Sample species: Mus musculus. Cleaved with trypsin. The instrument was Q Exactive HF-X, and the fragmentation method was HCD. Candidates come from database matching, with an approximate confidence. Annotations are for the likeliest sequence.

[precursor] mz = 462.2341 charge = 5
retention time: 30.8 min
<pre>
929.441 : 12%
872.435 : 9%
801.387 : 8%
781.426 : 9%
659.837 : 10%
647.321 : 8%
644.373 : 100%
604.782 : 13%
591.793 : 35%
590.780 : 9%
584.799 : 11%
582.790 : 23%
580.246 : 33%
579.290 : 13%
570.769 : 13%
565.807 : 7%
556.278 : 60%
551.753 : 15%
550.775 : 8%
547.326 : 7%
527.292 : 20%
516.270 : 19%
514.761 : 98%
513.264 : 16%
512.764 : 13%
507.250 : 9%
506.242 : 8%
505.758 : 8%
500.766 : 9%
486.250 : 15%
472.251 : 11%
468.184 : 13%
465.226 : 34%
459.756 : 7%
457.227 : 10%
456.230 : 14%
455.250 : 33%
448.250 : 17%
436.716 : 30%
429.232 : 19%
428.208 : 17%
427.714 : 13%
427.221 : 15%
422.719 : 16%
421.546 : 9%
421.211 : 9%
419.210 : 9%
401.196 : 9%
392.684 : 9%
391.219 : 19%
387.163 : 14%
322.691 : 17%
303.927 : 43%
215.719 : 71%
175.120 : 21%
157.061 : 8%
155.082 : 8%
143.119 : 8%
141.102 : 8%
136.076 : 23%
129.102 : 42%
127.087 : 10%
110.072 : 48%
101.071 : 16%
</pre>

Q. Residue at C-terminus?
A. That is arginine (R).

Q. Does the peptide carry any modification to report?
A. No, there is none to report.

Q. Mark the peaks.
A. 175.120 is y1 +R; 448.250 is y4 +TTA; 547.326 is y5 +V; 644.373 is y6 +P; 322.691 is y6^2; 781.426 is y7 +H; 391.219 is y7^2; 455.250 is y9^2 +GA; 512.764 is y10^2 +D; 556.278 is y11^2 +S; 591.793 is y12^2 +A; 427.221 is y13^3 +P; 801.387 is b7; 401.196 is b7^2; 872.435 is b8 +A; 436.716 is b8^2; 486.250 is b9^2 +V; 514.761 is b10^2 +G; 582.790 is y12-H2O^2; 659.837 is y14-H2O^2; 392.684 is b7-NH3^2; 427.714 is b8-H2O^2; 428.208 is b8-NH3^2; 505.758 is b10-H2O^2; 506.242 is b10-NH3^2; 127.087 is GP-CO internal; 155.082 is GP internal; 101.071 is Imm-Q; 110.072 is Imm-H; 513.264 is y10^2 13C

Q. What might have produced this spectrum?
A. KRDSEQGAVGPASDGAHPVTTAR
Confidence: very high, 99%
Runners-up: none close

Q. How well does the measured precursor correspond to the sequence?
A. m/z calculated: 462.2345. Resulting error: -1.0 ppm.

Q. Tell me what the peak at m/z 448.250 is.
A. m/z 448.250 is due to y4, that is, the last 4 residues (TTAR), charge 1+.

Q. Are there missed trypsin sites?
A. The peptide has 2, after K1 and R2.